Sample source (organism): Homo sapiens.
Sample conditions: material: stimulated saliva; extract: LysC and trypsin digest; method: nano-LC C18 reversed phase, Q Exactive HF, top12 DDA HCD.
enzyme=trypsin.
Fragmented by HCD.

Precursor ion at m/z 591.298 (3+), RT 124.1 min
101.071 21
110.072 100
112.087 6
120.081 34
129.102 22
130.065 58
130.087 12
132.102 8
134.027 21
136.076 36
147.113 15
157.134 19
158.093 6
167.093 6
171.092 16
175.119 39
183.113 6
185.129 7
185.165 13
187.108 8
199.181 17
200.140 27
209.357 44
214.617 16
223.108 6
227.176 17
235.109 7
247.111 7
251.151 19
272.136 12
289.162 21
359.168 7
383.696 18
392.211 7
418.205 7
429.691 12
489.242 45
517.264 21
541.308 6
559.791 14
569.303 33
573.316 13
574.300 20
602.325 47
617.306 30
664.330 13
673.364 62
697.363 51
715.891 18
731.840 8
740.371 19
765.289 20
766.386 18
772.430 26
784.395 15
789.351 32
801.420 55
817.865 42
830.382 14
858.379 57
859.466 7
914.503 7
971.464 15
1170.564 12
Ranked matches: {"RDSPIQ(+0.98)C(+57.02)IQAIAENR": "near certain"}
Explained intensity: 36%
Bonds covered: 11 of 14
From protein: Lactotransferrin (LTF, P02788)
Protein positions: 58-72
Organism: Homo sapiens
Observed mass: 1770.872 Da
Order not shown by the fragments: R1-D2, P4-I5, Q6-C7
Assignments:
imm(Q) 101.071
imm(R-NH3) 112.087
y1-NH3 158.093
y1 175.119
b2 272.136
y2 289.162
b3 359.168
y7-H2O^2+ 392.211
y3 418.205
b7^2+ 429.691
y4 489.242
a5 541.308
b5 569.303
y5 602.325
y6 673.364
y7-NH3 784.395
y7 801.420
a7 830.382
b7 858.379
y8 914.503
b8 971.464
b10 1170.564